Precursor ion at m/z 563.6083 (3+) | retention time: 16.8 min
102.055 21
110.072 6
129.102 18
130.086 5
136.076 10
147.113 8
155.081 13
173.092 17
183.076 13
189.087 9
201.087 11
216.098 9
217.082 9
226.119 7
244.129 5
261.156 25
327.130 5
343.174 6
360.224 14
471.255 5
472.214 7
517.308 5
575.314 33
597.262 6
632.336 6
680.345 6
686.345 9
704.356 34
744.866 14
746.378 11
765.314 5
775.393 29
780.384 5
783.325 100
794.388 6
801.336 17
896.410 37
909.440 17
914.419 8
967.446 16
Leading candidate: EAEERADIAESQVNK
How sure: secure, 99%
PTMs: none
Mass error: +1.0 ppm
Intensity explained: 85%
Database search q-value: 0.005
Observed mass: 1687.803 Da
Order not fixed by the main ion series: E4-D7, S11-Q12
Fragment matches: 102.055: a1; 129.102: y1-H2O; 130.086: y1-NH3; 147.113: y1; 173.092: a2; 183.076: b2-H2O; 189.087: int(ES-CO); 201.087: b2; 216.098: int(SQ); 217.082: int(ES); 244.129: y2-NH3; 261.156: y2; 343.174: int(RAD); 360.224: y3; 471.255: y4-NH3; 472.214: int(ERAD); 575.314: y5; 597.262: b5-H2O; 680.345: y12²⁺; 686.345: y6-H2O; 704.356: y6; 744.866: y13²⁺; 775.393: y7; 780.384: y14²⁺; 783.325: b7-H2O; 801.336: b7; 896.410: b8-H2O; 914.419: b8; 967.446: b9-H2O

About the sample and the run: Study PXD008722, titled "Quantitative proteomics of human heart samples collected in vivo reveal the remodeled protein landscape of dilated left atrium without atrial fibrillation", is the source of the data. The specimen is from Homo sapiens. Recorded for this sample: material: right atrium biopsy; clinical group: mitral valve regurgitation; fraction: 7. enzyme=trypsin. Recorded with HCD fragmentation (instrument: Q Exactive).